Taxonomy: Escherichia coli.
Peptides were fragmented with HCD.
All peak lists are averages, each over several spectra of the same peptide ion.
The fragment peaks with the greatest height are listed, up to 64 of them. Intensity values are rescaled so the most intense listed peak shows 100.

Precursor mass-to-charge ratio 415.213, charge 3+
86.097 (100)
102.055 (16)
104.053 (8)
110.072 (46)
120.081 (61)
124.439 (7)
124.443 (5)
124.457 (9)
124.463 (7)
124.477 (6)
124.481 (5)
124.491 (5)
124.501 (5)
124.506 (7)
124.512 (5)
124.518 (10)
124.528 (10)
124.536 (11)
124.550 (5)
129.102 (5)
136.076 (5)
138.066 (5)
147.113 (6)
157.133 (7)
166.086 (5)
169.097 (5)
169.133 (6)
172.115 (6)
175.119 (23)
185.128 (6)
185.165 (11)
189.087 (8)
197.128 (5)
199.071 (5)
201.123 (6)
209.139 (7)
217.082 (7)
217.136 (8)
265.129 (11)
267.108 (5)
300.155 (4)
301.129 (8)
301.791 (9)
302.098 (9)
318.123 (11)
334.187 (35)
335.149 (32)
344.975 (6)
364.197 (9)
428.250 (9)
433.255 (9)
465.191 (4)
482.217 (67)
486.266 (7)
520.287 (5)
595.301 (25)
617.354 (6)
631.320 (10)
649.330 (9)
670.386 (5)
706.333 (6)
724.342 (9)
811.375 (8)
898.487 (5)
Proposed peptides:
  PVHVSELFC[+57.0215]R - 0.99
Elemental formula: C55H86N16O15S
Backbone bonds with an ion: 8 of 9
Protein's organism: Escherichia coli
Stretches of unproven order: P1-V2
Interpreted peaks: L/I immonium (86.097) | y3 (482.217) | F immonium (120.081) | H immonium (110.072) | b3 (334.187) | y2 (335.149) | y4 (595.301) | y1 (175.119) | E immonium (102.055) | y2-NH3 (318.123) | b6-H2O (631.320) | b6 (649.330) | b4 (433.255) | y5 (724.342) | y6 (811.375) | internal-SE-CO (189.087) | internal-SE (217.082) | a2 (169.133) | y5-H2O (706.333) | b5 (520.287) | b2 (197.128) | internal-SE-H2O (199.071) | y3-NH3 (465.191)